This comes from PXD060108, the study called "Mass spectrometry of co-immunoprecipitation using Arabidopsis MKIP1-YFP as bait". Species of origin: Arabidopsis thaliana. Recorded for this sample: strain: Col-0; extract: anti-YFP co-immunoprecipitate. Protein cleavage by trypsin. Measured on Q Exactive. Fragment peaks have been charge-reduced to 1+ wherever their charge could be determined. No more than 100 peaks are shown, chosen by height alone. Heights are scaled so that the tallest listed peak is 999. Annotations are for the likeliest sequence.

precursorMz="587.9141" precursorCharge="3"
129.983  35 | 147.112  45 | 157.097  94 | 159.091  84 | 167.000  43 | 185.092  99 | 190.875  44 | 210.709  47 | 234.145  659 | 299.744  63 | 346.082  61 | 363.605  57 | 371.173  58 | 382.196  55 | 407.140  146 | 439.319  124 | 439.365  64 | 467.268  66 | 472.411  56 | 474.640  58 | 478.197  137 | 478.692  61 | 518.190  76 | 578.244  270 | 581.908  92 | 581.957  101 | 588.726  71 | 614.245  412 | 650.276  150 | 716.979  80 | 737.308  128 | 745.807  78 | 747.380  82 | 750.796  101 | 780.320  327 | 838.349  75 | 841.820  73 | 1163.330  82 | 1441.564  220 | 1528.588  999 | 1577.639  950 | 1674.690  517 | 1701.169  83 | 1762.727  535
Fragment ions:
  147.112 y1+ +K
  234.145 y2+ +S
  650.276 y5+ +DWD
  745.807 y12++
  1577.639 y13+ +S
  1674.690 y14+ +P
  185.092 b2+ +SP
  1528.588 b13+
  780.320 y13-H2O++
  157.097 a2+
  581.908 parent-H2O+++
  371.173 PSW internal
  159.091 imm W
Match: SPSWTTDSLVDWDSK plus a calcium ion in place of two protons (+37.947 Da), site not determined
Chance of being right: 40%
Measured neutral mass: 1760.720 Da